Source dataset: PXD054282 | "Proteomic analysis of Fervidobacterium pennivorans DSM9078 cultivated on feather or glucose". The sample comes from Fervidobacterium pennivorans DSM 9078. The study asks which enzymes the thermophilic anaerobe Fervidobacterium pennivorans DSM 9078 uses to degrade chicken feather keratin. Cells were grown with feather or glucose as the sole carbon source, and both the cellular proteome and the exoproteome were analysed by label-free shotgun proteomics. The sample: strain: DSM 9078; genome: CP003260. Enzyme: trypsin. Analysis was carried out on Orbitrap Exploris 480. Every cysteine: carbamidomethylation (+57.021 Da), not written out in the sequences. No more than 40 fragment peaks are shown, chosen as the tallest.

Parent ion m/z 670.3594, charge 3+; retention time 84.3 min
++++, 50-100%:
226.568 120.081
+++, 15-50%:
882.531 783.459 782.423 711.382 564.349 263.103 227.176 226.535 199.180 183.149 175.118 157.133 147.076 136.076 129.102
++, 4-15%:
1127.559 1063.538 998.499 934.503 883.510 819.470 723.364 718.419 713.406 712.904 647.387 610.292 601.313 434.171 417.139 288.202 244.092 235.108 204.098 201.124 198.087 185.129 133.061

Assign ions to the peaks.
136.076 -> immonium Y, 175.118 -> y1, 288.202 -> y2, 564.349 -> y4, 647.387 -> y5-CH4SO, 711.382 -> y5, 718.419 -> y6-CH4SO, 723.364 -> b13(2+), 782.423 -> y6, 783.459 -> b7, 819.470 -> y7-CH4SO, 882.531 -> b8, 934.503 -> y8-CH4SO, 998.499 -> y8, 1063.538 -> y9-CH4SO

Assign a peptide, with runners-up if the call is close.
KILEELGVEDTAM[Oxidation]YLLR
Certainty: 0.99
Next best: n/a

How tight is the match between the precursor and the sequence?
The calculated m/z equals 670.3590; accordingly, the error equals +0.6 ppm.

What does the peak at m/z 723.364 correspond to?
The identity of the m/z 723.364 peak is b13(2+): the first 13 residues (KILEELGVEDTAM), charge 2+.